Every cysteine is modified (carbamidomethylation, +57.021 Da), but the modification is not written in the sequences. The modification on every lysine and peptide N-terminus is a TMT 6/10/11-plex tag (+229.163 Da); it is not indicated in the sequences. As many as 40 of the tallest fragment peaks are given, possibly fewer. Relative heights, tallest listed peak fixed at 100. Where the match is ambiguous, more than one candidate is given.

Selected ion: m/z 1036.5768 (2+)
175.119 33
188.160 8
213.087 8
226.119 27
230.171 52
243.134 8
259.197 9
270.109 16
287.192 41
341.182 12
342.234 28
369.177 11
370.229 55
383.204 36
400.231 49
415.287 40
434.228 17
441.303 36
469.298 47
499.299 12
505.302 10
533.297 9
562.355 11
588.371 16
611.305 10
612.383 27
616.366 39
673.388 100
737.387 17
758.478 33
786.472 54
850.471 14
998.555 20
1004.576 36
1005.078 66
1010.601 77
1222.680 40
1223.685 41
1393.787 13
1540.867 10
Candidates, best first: {"GM[Oxidation]VFGIPDGVLELVPQR": "very high"}
PTMs: oxidation on M2; Formula: C91[13C]4H155N22[15N]O26S; Mass error: +2.5 ppm; Cleavages seen: 10 of 16; Species: Mus musculus; Order not shown by the fragments: F4-G5, P7-D8, G9-E12, P15-Q16
Fragment annotation:
175.119 33 y1
188.160 8 ?
213.087 8 ?
226.119 27 ?
230.171 52 tag ion
243.134 8 ?
259.197 9 a1
270.109 16 int PDG
287.192 41 b1
341.182 12 ?
342.234 28 ?
369.177 11 int PDGV
370.229 55 b2-CH4SO
383.204 36 y3-NH3
400.231 49 y3
415.287 40 ?
434.228 17 b2
441.303 36 ?
469.298 47 b3-CH4SO
499.299 12 y4
505.302 10 a3
533.297 9 b3
562.355 11 ?
588.371 16 ?
611.305 10 int PDGVLE
612.383 27 y5
616.366 39 b4-CH4SO
673.388 100 b5-CH4SO
737.387 17 b5
758.478 33 ?
786.472 54 b6-CH4SO
850.471 14 b6
998.555 20 b8-CH4SO
1004.576 36 parent-CH4SO++
1005.078 66 parent-CH4SO++ isotope
1010.601 77 y9
1222.680 40 y11
1223.685 41 y11 isotope
1393.787 13 ?
1540.867 10 ?

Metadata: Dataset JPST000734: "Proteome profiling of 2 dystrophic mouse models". Source species: Mus musculus. The sample: strain: C57BL/6 background; material: tibialis anterior muscle; health: mixed: healthy and Duchenne muscular dystrophy models; time: 80 weeks of age; multiplexed genotypes: wild type, mdx, mdx52 (3 mice each); fraction: IEF fraction 39. The peptides result from digestion with trypsin. Measured on Q Exactive (HCD).